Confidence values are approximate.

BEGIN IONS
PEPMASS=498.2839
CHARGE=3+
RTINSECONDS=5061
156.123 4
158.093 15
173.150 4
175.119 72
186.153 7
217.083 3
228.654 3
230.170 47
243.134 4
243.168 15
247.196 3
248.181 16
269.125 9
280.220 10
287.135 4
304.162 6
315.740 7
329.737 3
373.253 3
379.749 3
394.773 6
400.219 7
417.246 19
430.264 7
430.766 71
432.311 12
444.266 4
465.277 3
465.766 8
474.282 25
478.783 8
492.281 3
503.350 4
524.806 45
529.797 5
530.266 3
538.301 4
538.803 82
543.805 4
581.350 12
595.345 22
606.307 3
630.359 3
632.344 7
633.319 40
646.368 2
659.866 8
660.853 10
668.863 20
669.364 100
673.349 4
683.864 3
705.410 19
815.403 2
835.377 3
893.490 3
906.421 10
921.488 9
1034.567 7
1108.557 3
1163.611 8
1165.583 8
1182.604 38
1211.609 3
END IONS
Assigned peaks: y1 +R at 175.119 | y2 +E at 304.162 | y3 +L at 417.246 | y5 +SE at 633.319 | y7 +SD at 835.377 | y8 +A at 906.421 | b2 2+ +(tmt)-K(tmt)A at 329.737 | b3 2+ +S at 373.253 | b4 2+ +D at 430.766 | b5 2+ +S at 474.282 | b6 2+ +E at 538.803 | b7 2+ +L at 595.345 | b8 2+ +E at 659.866 | y1-NH3 at 158.093 | y2-NH3 at 287.135 | y3-NH3 at 400.219 | b5-H2O 2+ at 465.277 | b5-NH3 2+ at 465.766 | b6-H2O 2+ at 529.797 | p-H2O 3+ at 492.281 | int(SE) at 217.083 | int(EL) at 243.134 | cleaved tag at 230.170
Call: (tmt)-K(tmt)ASDSELER [99%]
PTMs: a TMT 6/10/11-plex tag on the N-terminus and a TMT 6/10/11-plex tag on K1
Chemical formula: C57[13C]8H111N15[15N]2O22
Theoretical neutral mass: 1491.8299 Da
Precursor error: +0.0 ppm
Cleavages seen: 8 of 8
Taxon: Homo sapiens
Order taken from the database: none

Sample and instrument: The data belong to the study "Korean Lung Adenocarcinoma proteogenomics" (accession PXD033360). Organism(s): Homo sapiens. Sample conditions: material: lung tissue; clinical group: never-smoker lung adenocarcinoma without EGFR or ALK alteration; extract: tryptic peptides, high-pH reversed-phase fraction, global proteome; fraction: 10. The protease here was trypsin. Precursors were fragmented using HCD; instrument: Q Exactive.